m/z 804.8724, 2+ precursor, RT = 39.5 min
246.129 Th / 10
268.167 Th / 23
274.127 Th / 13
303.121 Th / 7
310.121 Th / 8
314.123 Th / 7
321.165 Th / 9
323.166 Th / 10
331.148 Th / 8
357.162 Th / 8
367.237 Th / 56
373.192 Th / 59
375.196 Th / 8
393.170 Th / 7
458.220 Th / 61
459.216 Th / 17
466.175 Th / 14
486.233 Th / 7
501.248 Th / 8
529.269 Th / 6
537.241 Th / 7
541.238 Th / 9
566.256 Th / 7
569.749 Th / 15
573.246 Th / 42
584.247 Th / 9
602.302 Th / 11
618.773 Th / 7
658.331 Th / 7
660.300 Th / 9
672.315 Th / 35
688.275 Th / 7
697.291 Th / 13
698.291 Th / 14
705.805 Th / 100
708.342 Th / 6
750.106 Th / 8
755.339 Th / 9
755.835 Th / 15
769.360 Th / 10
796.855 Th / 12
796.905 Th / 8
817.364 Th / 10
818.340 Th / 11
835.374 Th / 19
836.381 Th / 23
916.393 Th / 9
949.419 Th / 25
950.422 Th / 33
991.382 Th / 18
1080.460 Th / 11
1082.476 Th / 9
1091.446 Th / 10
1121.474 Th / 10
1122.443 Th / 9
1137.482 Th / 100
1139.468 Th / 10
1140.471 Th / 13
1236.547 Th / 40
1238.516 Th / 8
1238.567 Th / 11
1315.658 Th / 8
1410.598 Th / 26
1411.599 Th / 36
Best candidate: VVC(pam)VGMNYVDHC(pam)K [almost certain, 99%]
Theoretical neutral mass: 1607.7258 Da | Backbone bonds with an ion: 11 of 12
Peaks accounted for:
- 1137.48: y9
- 705.81: y11++
- 458.22: y3
- 373.19: b3
- 573.25: y4
- 1236.55: y10
- 1411.60: y11 M+1
- 672.32: y5
- 1410.60: y11
- 949.42: y7
- 835.37: y6
- 755.84: y12++ M+1
- 466.18: int. GMNY
- 697.29: y11-NH3++
- 1080.46: y8
- 818.34: y6-NH3
- 817.36: y6-H2O
- 321.17: y2
- 755.34: y12++
- 618.77: y10++

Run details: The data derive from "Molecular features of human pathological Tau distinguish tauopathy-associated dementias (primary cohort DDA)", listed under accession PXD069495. The specimen is from Homo sapiens. Experimental condition: material: cerebral cortex; clinical group: Alzheimer disease; extract: sarkosyl-insoluble fraction. The digestion used trypsin. The peptides were measured on timsTOF Pro.